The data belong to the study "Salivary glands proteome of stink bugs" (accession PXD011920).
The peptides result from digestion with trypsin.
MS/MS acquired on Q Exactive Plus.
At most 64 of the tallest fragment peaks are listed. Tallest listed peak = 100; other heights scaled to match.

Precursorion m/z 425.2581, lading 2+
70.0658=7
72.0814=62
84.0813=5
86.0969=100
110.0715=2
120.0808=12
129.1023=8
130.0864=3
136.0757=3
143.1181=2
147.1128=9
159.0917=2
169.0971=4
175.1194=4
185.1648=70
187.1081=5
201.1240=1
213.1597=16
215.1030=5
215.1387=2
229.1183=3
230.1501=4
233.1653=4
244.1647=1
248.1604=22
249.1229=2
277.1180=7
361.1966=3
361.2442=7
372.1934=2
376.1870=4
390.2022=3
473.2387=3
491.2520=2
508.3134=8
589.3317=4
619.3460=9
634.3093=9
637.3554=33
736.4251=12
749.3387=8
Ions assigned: 147.1128: y1 +K; 248.1604: y2 +T; 361.2442: y3 +L; 508.3134: y4 +F; 637.3554: y5 +E; 736.4251: y6 +V; 213.1597: b2 +LV; 129.1023: y1-H2O; 130.0864: y1-NH3; 230.1501: y2-H2O; 619.3460: y5-H2O; 185.1648: a2; 201.1240: int VE-CO; 215.1387: int LT; 229.1183: int VE; 249.1229: int EF-CO; 277.1180: int EF; 372.1934: int EFL-H2O; 376.1870: int VEF; 390.2022: int EFL; 491.2520: int EFLT; 72.0814: imm(V); 84.0813: imm(K-NH3); 86.0969: imm(L/I); 120.0808: imm(F)
Potential peptides: {"LVEFLTK": 0.99}
Mods: none
Formula: C41H68N8O11
Monoisotopic mass: 848.5008 Da
Explained intensity: 86%
Cleavages seen: 6 of 6
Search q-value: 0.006
Order taken from the database: none